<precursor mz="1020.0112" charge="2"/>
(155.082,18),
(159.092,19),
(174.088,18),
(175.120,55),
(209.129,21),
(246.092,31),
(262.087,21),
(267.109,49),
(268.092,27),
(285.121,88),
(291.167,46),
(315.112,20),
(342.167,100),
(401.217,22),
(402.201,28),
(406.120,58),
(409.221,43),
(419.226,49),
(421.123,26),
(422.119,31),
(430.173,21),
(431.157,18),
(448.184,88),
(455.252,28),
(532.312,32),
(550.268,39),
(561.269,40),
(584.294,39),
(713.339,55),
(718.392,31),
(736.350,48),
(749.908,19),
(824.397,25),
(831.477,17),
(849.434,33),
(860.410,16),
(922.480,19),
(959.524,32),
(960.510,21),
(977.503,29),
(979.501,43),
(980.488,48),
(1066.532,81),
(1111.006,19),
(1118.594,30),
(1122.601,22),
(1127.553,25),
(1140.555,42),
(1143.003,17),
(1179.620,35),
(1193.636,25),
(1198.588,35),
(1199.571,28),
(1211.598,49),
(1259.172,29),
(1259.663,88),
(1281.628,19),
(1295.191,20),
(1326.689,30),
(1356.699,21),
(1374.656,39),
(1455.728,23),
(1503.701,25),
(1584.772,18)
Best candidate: (+42.01)-LADLEEFISGPNHADIQK
Reliability: tentative, 40%
Lower-ranked matches: none of these, tentative, 60%
Observed mass: 2038.008 Da
Annotation: 922.480 is y8 | 979.501 is y9 | 1066.532 is y10 | 1179.620 is y11 | 1326.689 is y12 | 1455.728 is y13 | 1584.772 is y14 | 849.434 is y15²⁺ | 342.167 is b3 | 455.252 is b4 | 584.294 is b5 | 713.339 is b6 | 860.410 is b7 | 209.129 is b2-H2O

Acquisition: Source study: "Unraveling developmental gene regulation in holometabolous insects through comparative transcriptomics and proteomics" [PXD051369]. Source organism: Bombyx mori. Sample details: material: whole animal; time: pupa, day 3 post-pupation; stage: pupa. Digestion was done with trypsin. Fragment spectra were generated by HCD and measured on Orbitrap Exploris 480.